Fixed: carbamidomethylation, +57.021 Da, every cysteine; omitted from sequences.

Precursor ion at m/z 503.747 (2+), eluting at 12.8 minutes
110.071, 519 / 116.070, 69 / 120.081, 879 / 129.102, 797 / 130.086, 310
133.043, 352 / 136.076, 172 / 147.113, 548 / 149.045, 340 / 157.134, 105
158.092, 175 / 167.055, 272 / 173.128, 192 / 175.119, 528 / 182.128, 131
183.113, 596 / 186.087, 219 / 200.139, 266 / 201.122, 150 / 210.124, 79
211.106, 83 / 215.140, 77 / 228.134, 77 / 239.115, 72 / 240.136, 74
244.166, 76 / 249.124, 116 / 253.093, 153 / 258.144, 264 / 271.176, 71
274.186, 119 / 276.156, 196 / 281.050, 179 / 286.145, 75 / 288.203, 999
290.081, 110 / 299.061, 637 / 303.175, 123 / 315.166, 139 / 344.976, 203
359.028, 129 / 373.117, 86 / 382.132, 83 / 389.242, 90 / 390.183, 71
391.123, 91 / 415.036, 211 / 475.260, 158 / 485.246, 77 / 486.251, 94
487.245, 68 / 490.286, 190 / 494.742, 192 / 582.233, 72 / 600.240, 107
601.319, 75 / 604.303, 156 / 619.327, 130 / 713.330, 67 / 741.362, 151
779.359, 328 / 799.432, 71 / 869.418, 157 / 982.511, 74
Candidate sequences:
1. QVCETLEK 0.99
Modified residues: only the fixed ones; Elemental formula: C41H71N11O16S; Matched intensity: 31%; Backbone bonds with an ion: 6 of 7; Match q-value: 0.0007; Observed mass: 1005.479 Da; Residues the ladder does not order: Q1-V2
Labelled peaks:
  129.102 y1-H2O
  130.086 y1-NH3
  133.043 imm. C(cam)
  147.113 y1
  200.139 a2
  210.124 b2-H2O
  211.106 b2-NH3
  228.134 b2
  258.144 y2-H2O
  276.156 y2
  389.242 y3
  390.183 y6(2+)
  490.286 y4
  494.742 precursor-H2O(2+)
  600.240 b5-H2O
  601.319 y5-H2O
  619.327 y5
  713.330 b6-H2O
  779.359 y6

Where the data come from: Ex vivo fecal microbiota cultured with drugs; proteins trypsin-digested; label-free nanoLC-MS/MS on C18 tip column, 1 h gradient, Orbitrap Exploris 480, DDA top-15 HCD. The proteins were cleaved with trypsin. Instrument and fragmentation method: Orbitrap Exploris 480, HCD.